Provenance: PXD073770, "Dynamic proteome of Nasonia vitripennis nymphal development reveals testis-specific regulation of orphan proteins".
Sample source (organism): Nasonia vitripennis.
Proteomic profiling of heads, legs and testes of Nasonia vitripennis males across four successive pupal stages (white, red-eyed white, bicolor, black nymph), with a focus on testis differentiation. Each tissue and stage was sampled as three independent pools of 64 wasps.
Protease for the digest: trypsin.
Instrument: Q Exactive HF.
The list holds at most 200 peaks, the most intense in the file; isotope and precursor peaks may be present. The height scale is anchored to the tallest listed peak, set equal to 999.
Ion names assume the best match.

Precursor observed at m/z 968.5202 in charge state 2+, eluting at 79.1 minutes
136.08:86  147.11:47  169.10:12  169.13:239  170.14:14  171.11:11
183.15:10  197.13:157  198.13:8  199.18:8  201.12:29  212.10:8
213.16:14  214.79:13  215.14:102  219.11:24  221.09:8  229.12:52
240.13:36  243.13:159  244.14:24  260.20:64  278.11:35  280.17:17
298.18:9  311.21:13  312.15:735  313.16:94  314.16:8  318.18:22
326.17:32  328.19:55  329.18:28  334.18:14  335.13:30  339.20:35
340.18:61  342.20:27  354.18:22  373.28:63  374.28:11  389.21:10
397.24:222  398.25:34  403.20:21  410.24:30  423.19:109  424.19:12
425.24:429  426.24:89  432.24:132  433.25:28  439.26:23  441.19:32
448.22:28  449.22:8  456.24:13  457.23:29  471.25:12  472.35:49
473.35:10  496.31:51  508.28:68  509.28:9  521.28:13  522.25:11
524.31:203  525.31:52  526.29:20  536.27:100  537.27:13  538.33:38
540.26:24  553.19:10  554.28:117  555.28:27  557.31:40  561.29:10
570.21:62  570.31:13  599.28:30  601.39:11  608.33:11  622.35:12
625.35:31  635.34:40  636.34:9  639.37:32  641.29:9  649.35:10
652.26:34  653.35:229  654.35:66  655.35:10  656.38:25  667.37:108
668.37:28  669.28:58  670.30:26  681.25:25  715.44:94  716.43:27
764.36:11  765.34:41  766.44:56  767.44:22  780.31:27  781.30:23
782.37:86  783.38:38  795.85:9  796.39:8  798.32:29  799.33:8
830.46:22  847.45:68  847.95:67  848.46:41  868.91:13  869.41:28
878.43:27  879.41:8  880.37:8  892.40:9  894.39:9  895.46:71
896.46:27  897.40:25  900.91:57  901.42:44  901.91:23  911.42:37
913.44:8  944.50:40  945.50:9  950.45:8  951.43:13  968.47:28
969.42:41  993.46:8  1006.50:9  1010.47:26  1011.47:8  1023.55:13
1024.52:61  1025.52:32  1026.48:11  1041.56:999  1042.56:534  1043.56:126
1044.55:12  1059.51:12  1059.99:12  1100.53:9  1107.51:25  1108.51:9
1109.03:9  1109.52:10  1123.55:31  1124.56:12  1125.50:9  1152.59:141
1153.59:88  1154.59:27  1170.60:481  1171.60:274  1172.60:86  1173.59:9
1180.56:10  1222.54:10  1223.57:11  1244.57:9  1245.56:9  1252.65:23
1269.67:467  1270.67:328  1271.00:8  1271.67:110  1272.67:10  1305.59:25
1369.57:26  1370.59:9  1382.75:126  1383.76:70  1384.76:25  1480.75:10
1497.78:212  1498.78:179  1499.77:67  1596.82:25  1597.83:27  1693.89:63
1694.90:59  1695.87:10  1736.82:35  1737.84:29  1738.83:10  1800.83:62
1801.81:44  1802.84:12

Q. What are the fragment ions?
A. 147.11 -> y1 +K, 260.20 -> y2 +L, 373.28 -> y3 +L, 472.35 -> y4 +V, 601.39 -> y5 +E, 715.44 -> y6 +N, 830.46 -> y7 +D, 944.50 -> y8 +N, 1041.56 -> y9 +P, 521.28 -> y9^2+, 1170.60 -> y10 +E, 1269.67 -> y11 +V, 635.34 -> y11^2+, 1382.75 -> y12 +I, 1497.78 -> y13 +D, 1693.89 -> y15 +PV, 847.45 -> y15^2+, 243.13 -> b2 +IE, 340.18 -> b3 +P, 439.26 -> b4 +V, 554.28 -> b5 +D, 667.37 -> b6 +I, 1023.55 -> y9-H2O, 1024.52 -> y9-NH3, 1152.59 -> y10-H2O, 1252.65 -> y11-NH3, 1480.75 -> y13-NH3, 536.27 -> b5-H2O, 649.35 -> b6-H2O, 215.14 -> a2, 639.37 -> a6, 169.13 -> internal-PV-CO, 197.13 -> internal-PV, 201.12 -> internal-DI-CO, 212.10 -> internal-PN, 213.16 -> internal-IV, 229.12 -> internal-DI, 312.15 -> internal-PVD, 326.17 -> internal-EPV, 328.19 -> internal-VDI, 342.20 -> internal-IVE, 425.24 -> internal-PVDI, 457.23 -> internal-DIVE, 524.31 -> internal-PVDIV, 570.21 -> internal-PNDNE, 653.35 -> internal-PVDIVE, 669.28 -> internal-PNDNEV, 170.14 -> internal-PV-CO iso1, 198.13 -> internal-PV iso1, 244.14 -> b2 iso1, 313.16 -> internal-PVD iso1, 314.16 -> internal-PVD iso2, 374.28 -> y3 iso1, 426.24 -> internal-PVDI iso1, 473.35 -> y4 iso1, 525.31 -> internal-PVDIV iso1, 537.27 -> b5-H2O iso1, 555.28 -> b5 iso1, 654.35 -> internal-PVDIVE iso1, 655.35 -> internal-PVDIVE iso2, 668.37 -> b6 iso1, 847.95 -> y15^2+ iso1, 848.46 -> y15^2+ iso2, 1025.52 -> y9-NH3 iso1, 1042.56 -> y9 iso1, 1043.56 -> y9 iso2, 1044.55 -> y9 iso3, 1153.59 -> y10-H2O iso1, 1154.59 -> y10-H2O iso2, 1171.60 -> y10 iso1, 1172.60 -> y10 iso2, 1173.59 -> y10 iso3, 1270.67 -> y11 iso1, 1271.67 -> y11 iso2, 1272.67 -> y11 iso3, 1383.76 -> y12 iso1, 1384.76 -> y12 iso2, 1498.78 -> y13 iso1, 1694.90 -> y15 iso1

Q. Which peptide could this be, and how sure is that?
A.
1. IEPVDIVEPNDNEVLLK | high

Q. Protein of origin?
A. Sorbitol dehydrogenase (A0A7M7Q3E8), residues 18 to 34.

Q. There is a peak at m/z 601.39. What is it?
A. m/z 601.39 represents y5, namely the last 5 residues (EVLLK), charge 1+.